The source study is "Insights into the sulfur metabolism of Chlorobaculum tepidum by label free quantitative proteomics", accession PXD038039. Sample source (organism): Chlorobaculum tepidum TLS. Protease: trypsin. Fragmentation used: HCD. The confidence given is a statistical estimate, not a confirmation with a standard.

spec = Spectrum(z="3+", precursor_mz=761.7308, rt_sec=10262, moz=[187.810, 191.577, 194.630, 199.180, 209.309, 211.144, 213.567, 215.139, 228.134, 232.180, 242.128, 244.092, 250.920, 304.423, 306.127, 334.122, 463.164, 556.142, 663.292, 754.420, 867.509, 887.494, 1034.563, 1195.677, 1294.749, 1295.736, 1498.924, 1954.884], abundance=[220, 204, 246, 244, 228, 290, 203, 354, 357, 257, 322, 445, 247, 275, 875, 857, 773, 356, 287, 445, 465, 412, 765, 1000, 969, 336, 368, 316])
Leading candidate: M[Oxidation]WELADGAVVGSALLQHVATAK, highly likely
PTMs: oxidation on M1 | Molecular formula: C101H163N27O31S | Calculated monoisotopic mass: 2282.1729 Da | Error: -1.0 ppm | Explained intensity: 51% | Bond coverage: 6 of 21 | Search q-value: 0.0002 | Source protein: Tryptophan synthase alpha chain (trpA, Q8KEZ7) | Protein positions: 229-250 | Taxon: Chlorobaculum tepidum | Residues the ladder does not order: M1-W2, L4-V9, G11-L14, Q16-K22
Peak assignments: 228.134: int(GAV) | 244.092: int(ADG) | 306.127: a2 | 334.122: b2 | 463.164: b3 | 754.420: y7 | 867.509: y8 | 1195.677: y12 | 1294.749: y13